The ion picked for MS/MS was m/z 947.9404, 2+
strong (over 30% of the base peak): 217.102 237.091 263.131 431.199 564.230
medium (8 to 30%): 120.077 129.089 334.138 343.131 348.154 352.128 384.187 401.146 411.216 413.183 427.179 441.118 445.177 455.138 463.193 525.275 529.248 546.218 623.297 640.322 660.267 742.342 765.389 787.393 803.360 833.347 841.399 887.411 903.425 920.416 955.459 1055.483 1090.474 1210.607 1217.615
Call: (ac)-SAFDTNPFADPVDVNPF
Certainty: 90%
PTMs: acetylation on the N-terminus
Chemical formula: C87H119N19O29
Theoretical neutral mass: 1893.8421 Da
Intensity explained: 41%
Backbone bonds with an ion: 6 of 16
Organism: Homo sapiens
Neutral mass: 1893.866 Da
Residues whose order the peaks leave open: S1-F3, P7-D10, P11-N15, P16-F17
Annotated peaks:
y2 263.131
int. AFD 334.138
b3 348.154
int. DPVD 427.179
b4-H2O 445.177
b4 463.193
b5-H2O 546.218
b5 564.230
b6-H2O 660.267
y7 787.393
y9-H2O 955.459
b10-H2O 1090.474
y11 1217.615

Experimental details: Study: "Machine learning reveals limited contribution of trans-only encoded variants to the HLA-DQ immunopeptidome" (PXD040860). Species sampled: Homo sapiens. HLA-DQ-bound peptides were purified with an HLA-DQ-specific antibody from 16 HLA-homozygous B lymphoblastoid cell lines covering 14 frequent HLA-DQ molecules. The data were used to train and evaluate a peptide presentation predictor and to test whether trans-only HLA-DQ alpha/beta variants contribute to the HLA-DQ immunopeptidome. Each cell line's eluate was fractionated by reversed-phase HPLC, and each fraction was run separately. Measurement was carried out with no protease digestion. The data come from TripleTOF 5600.